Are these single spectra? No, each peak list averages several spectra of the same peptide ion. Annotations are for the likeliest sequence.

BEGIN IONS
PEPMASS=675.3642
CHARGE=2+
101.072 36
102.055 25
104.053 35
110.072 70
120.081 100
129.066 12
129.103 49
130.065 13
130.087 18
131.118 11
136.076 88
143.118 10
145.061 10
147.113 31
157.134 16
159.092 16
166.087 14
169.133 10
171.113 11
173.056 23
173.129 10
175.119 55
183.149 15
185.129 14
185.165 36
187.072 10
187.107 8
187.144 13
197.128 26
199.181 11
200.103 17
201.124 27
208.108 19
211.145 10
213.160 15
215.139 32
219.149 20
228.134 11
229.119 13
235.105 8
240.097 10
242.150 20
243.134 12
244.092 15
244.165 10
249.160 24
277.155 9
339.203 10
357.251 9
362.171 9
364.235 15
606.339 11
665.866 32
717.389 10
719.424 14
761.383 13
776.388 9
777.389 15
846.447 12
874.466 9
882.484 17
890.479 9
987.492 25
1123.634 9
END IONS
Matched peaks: 120.081 -> immonium F, 136.076 -> immonium Y, 175.119 -> y1, 101.072 -> a1, 208.108 -> b2-H2O, 882.484 -> y7, 719.424 -> y6, 606.339 -> y5, 339.203 -> b3
Matches:
1) QPLQ(deam)YLNAFVR | very likely
Modifications: deamidation on Q4
Elemental formula: C63H96N16O17
Backbone bonds with an ion: 5 of 10
Protein's organism: Escherichia coli
Order taken from the database: Q1-L3, N7-V10

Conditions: Origin (species): Escherichia coli. Note that fragmentation was by HCD.